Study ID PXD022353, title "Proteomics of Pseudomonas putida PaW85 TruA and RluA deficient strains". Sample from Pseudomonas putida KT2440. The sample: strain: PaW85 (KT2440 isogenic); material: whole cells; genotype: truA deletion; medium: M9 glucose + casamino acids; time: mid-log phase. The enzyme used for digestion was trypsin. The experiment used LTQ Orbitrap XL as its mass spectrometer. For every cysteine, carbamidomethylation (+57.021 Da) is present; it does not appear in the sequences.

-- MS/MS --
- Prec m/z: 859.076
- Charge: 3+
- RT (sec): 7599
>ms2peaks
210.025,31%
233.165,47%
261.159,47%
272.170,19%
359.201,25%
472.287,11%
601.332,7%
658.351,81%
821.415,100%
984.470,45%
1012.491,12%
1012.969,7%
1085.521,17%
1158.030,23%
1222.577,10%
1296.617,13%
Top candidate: IFYQGQKDAGNGPNTYYGEISPR
Probability: 99%
Matched intensity: 90% | Protein: Nucleoside-specific outer membrane channel protein Tsx (PP_4293, Q88F07) | Organism: Pseudomonas putida | Order not fixed by the main ion series: I1-F2, Y3-N11, P13-N14, P22-R23
Assigned peaks:
mz,ion
272.170,y(2)
359.201,y(3)
472.287,y(4)
601.332,y(5)
658.351,y(6)
821.415,y(7)
984.470,y(8)
1085.521,y(9)
1296.617,y(11)
1158.030,y(21)++
261.159,b(2)
1222.577,b(11)
233.165,a(2)